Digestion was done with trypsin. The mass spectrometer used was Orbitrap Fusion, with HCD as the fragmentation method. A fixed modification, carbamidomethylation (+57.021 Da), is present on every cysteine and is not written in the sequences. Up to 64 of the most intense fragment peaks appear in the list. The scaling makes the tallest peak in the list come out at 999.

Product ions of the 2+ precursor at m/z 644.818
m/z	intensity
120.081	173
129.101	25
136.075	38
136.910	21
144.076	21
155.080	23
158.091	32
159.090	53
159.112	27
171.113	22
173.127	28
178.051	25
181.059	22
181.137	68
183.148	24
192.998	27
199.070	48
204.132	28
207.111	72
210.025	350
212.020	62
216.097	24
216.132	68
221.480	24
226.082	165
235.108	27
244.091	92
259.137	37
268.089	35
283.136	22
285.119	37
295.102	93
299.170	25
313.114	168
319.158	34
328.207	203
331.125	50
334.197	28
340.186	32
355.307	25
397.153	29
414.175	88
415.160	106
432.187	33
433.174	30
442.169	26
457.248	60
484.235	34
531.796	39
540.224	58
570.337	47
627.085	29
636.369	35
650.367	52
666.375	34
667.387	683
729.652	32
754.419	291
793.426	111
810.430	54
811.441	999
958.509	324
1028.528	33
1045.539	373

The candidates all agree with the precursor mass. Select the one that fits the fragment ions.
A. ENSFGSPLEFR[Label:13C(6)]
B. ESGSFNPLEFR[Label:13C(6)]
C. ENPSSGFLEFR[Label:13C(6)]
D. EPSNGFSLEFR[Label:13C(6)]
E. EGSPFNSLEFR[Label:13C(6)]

Choice A (ENSFGSPLEFR[Label:13C(6)]).

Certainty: 0.99
Fragment assignments:
y1: 181.137
y2: 328.207
y3: 457.248
y4: 570.337
y5: 667.387
y5²⁺: 334.197
y6: 754.419
y7: 811.441
y8: 958.509
y9: 1045.539
b2: 244.091
b3: 331.125
y5-NH3: 650.367
y7-H2O: 793.426
b2-H2O: 226.082
b3-H2O: 313.114
a2: 216.097
internal-SF-CO: 207.111
internal-SF: 235.108
internal-PLE: 340.186
immonium F: 120.081